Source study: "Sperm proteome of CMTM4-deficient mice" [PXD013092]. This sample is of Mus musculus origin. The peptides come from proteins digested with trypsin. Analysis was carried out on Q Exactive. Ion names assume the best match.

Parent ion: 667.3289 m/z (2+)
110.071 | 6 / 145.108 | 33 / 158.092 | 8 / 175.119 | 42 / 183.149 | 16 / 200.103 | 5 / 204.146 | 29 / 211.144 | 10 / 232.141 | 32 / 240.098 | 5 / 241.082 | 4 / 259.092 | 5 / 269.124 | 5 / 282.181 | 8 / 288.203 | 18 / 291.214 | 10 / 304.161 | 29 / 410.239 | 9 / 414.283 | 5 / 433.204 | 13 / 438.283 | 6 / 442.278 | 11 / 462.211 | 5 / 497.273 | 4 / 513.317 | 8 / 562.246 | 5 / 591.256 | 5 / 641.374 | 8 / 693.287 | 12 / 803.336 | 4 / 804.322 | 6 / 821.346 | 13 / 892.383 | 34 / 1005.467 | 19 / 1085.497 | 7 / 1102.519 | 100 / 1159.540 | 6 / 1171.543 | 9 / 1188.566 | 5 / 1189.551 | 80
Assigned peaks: y1 at 175.12 | y2 at 304.16 | y3 at 433.20 | y4 at 562.25 | y5 at 693.29 | y6 at 821.35 | y7 at 892.38 | y8 at 1005.47 | y9 at 1102.52 | b1 at 232.14 | b3 at 442.28 | b4 at 513.32 | b5 at 641.37 | b9 at 1159.54 | y1-NH3 at 158.09 | y6-H2O at 803.34 | y6-NH3 at 804.32 | y9-NH3 at 1085.50 | a1 at 204.15 | a3 at 414.28 | int. PL-CO at 183.15 | int. AQ at 200.10 | int. PL at 211.14 | int. EE-H2O at 241.08 | int. EE at 259.09 | int. PLA at 282.18 | int. PLAQ at 410.24 | whole tag at 145.11
Proposed sequence: [iTRAQ4plex]-SPLAQMEEER
Probability: 0.99
Modifications: an iTRAQ 4-plex tag on the N-terminus
Elemental formula: C52[13C]3H92N15[15N]O20S
Theoretical neutral mass: 1332.6466 Da
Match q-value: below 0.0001
Protein match: Septin-7 (Septin7, O55131)
Neutral mass: 1332.643 Da
Order not shown by the fragments: none